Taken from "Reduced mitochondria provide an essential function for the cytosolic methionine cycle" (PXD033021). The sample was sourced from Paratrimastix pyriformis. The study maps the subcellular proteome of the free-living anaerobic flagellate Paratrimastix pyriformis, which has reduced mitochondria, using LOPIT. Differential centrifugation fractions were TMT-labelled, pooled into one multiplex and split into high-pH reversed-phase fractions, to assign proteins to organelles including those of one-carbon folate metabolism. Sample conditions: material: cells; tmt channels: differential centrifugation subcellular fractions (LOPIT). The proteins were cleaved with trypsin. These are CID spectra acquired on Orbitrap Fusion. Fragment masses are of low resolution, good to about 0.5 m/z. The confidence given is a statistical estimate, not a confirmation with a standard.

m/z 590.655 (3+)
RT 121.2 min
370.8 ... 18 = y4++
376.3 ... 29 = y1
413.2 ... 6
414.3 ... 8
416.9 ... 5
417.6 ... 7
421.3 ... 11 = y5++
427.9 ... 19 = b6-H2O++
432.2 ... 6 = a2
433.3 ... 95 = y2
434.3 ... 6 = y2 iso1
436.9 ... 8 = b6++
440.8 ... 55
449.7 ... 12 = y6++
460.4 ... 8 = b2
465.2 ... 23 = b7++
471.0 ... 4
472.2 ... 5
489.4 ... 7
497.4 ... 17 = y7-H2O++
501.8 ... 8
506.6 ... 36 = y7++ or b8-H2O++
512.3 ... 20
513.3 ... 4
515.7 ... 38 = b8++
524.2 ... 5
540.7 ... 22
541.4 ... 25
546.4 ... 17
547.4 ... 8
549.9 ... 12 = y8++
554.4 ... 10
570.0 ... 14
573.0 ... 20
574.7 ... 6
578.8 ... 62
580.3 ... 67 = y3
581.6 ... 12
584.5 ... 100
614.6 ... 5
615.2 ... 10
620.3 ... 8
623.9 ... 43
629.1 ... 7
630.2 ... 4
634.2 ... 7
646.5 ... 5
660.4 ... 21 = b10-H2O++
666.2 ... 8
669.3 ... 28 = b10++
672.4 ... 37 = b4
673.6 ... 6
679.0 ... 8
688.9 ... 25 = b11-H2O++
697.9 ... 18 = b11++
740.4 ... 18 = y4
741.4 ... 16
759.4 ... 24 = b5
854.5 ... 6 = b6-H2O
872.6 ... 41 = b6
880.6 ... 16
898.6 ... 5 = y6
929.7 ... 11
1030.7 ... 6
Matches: {"(tmt)-DDLVSIGTC(cam)FGK(tmt)": "99%"}
Mods: a TMT 6/10/11-plex tag on the N-terminus, carbamidomethylation on C9 and a TMT 6/10/11-plex tag on K12 | Bond coverage: 9 of 11 | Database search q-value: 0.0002 | Organism: Paratrimastix pyriformis | Neutral mass: 1768.943 Da